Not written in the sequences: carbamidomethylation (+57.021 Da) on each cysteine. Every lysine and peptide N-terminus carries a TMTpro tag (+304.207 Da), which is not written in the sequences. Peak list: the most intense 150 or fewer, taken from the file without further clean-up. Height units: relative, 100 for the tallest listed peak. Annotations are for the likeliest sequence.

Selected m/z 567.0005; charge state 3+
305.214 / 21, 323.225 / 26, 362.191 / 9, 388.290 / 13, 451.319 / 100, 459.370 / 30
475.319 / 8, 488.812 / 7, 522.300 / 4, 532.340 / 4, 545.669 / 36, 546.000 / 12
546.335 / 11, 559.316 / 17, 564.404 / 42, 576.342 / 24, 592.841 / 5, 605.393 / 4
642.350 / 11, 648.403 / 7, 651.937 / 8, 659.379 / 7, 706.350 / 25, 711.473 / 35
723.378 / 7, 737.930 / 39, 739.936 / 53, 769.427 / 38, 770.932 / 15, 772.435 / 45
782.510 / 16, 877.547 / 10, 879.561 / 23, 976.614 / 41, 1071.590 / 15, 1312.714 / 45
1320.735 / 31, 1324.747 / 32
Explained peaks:
* 451.319 = y(1)
* 564.404 = y(2)
* 711.473 = y(3)
* 782.510 = y(4)
* 879.561 = y(5)
* 976.614 = y(6)
* 488.812 = y(6)++
* 576.342 = b(2)
* 723.378 = b(3)
* 362.191 = b(3)++
* 559.316 = b(2)-NH3
* 659.379 = b(3)-CH4SO
* 706.350 = b(3)-NH3
* 1071.590 = b(7)-CH4SO
* 545.669 = precursor-CH4SO+++
* 305.214 = whole tag
* 546.000 = precursor-CH4SO+++ 13C
* 546.335 = precursor-CH4SO+++ 13C2
Best hit: RDM(+15.99)PPAFIK [0.99]
Modifications: oxidation on M3 | Elemental formula: C65[13C]14H129N15[15N]4O19S | Monoisotopic mass: 1697.9784 Da | Cleavages seen: 7 of 8 | From protein: Vinculin (VCL, P18206) | Protein positions: 72-80 | Protein's organism: Homo sapiens | Neutral mass: 1697.980 Da | Order not fixed by the main ion series: R1-D2

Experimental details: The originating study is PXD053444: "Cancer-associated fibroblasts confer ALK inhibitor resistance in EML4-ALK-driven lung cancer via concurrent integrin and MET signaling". The biological material was derived from Homo sapiens. The sample: run type: fraction series; extract: whole proteome (no phospho-enrichment); tmt channels: vehicle (DMSO) or ALK inhibitor (AL1), monoculture or coculture with fibroblasts, 4 replicates each; fraction: 17. The proteins were cleaved with trypsin. Data were collected on Q Exactive.